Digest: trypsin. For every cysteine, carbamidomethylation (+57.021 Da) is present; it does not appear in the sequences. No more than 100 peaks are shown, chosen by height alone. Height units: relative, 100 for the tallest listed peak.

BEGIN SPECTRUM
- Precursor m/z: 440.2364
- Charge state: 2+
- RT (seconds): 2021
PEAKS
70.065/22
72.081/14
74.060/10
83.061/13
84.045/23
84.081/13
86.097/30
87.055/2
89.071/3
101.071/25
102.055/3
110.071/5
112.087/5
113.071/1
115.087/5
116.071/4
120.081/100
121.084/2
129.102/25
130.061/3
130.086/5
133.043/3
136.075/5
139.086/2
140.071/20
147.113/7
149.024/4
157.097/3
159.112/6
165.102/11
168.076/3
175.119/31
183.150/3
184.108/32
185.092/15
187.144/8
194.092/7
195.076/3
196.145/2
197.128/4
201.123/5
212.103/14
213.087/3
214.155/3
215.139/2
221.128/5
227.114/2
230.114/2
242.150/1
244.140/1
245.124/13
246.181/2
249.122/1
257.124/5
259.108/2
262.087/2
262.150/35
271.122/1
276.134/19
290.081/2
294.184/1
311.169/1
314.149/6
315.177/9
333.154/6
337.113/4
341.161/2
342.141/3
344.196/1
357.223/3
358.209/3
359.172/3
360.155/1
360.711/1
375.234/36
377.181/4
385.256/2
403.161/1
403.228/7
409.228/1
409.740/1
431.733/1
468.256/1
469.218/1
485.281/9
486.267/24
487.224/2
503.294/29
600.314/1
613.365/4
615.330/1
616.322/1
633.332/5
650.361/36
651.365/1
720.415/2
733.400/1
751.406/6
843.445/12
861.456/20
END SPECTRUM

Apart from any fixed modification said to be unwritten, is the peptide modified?
Nope.

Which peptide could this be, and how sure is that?
QTFQISR, probability 99%

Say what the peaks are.
T immonium (74.060); Q-NH3 immonium (84.045); L/I immonium (86.097); a1 (101.071); R-NH3 immonium (112.087); F immonium (120.081); F immonium iso1 (121.084); y1 (175.119); int(IS) (201.123); b2-H2O (212.103); b2-NH3 (213.087); int(QI-CO) (214.155); int(TF-CO) (221.128); b2 (230.114); int(QI) (242.150); y2-H2O (244.140); y2-NH3 (245.124); int(TF) (249.122); y2 (262.150); int(FQ) (276.134); y3-H2O (357.223); y3-NH3 (358.209); b3-H2O (359.172); b3-NH3 (360.155); y3 (375.234); b3 (377.181); y4-H2O (485.281); y4-NH3 (486.267); b4-H2O (487.224); y4 (503.294); b5-H2O (600.314); y5-NH3 (633.332); y5 (650.361); y5 iso1 (651.365); y6-H2O (733.400); y6 (751.406)

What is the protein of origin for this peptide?
Voltage-dependent anion-selective channel protein 1 (G4VN15), residues 95 to 101.

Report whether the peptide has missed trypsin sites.
Missed cleavages: none.

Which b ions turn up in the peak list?
b2 and b3.

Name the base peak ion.
The ion observed at m/z 120.081 is F immonium. It represents the immonium ion of phenylalanine.